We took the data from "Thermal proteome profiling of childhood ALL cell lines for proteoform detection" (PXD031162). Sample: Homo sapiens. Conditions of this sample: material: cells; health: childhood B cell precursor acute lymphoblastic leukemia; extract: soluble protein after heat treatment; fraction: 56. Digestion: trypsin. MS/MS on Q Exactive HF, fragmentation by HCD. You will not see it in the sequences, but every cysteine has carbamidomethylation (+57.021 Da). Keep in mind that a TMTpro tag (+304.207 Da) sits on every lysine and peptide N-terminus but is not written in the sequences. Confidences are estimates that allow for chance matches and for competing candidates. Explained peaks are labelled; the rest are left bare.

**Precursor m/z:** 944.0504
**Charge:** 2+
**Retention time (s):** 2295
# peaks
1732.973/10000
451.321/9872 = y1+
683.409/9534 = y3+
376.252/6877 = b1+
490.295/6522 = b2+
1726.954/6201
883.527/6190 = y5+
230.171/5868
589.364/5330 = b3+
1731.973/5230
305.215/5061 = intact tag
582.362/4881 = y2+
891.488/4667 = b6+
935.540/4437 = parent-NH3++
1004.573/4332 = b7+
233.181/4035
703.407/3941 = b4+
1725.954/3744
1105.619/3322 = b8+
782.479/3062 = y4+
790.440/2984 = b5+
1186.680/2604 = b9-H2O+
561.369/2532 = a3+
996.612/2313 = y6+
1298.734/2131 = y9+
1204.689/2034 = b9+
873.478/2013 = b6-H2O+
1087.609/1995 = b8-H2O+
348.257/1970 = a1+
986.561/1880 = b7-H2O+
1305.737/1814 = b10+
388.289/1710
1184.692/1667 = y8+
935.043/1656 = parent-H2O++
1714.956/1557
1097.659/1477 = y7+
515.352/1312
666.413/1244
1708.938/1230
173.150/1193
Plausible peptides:
#1 ANVNSTITVTMK: high
Elemental formula: C69[13C]14H145N17[15N]4O25S
Mass error: +3.7 ppm
Bond coverage: 11 of 11
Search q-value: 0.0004
Protein match: Dedicator of cytokinesis protein 11 (DOCK11, Q5JSL3)